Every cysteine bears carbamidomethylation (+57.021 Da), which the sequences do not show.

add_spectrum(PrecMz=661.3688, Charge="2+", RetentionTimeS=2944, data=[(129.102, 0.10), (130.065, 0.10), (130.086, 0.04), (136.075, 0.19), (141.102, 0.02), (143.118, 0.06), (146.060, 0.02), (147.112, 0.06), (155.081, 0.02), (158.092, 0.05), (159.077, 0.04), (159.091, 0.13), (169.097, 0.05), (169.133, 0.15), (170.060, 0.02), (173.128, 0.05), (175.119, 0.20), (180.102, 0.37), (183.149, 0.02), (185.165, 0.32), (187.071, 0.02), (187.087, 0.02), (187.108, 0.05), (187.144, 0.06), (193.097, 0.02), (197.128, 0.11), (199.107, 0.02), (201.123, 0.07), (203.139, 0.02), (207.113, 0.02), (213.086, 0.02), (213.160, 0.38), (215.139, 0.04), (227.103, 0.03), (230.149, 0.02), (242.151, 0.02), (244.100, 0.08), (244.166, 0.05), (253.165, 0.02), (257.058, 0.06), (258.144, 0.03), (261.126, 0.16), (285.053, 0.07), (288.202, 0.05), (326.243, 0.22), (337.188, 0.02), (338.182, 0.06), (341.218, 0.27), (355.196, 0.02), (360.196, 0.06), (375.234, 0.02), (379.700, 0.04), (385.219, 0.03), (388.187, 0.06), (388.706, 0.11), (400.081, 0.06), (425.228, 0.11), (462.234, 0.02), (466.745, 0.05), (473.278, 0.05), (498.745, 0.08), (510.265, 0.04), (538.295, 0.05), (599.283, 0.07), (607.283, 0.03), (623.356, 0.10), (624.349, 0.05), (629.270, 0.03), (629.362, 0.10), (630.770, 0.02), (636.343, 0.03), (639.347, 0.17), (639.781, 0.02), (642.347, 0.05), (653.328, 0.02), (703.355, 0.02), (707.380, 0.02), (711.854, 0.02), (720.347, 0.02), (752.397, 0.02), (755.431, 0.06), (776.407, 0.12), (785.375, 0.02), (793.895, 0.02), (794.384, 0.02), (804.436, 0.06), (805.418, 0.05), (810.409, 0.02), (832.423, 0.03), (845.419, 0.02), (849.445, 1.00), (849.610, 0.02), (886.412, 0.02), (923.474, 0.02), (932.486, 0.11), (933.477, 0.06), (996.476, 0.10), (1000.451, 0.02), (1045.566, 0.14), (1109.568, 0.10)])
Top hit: IVLM(ox)PELSTFR (firm)
Modifications: oxidation on M4
Molecular formula: C60H100N14O17S
Theoretical neutral mass: 1320.7112 Da
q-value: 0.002
From protein: Lengsin (LGSN, Q5TDP6)
Species: Homo sapiens
Observed mass: 1320.723 Da
Identified fragments:
158.092: y1-NH3
175.119: y1
185.165: a2
213.160: b2
326.243: b3
360.196: int(VLM(ox))
425.228: y7 2+
466.745: y8-CH4SO 2+
473.278: b4
498.745: y8 2+
510.265: y4
623.356: y5
629.362: precursor-CH4SO 2+
752.397: y6
832.423: y7-NH3
849.445: y7
932.486: y8-CH4SO
996.476: y8
1045.566: y9-CH4SO
1109.568: y9

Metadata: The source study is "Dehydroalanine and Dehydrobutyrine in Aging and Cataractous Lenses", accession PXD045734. The sample is from Homo sapiens. Digested with trypsin. The fragmentation method was HCD, and the measurements were made on Q Exactive.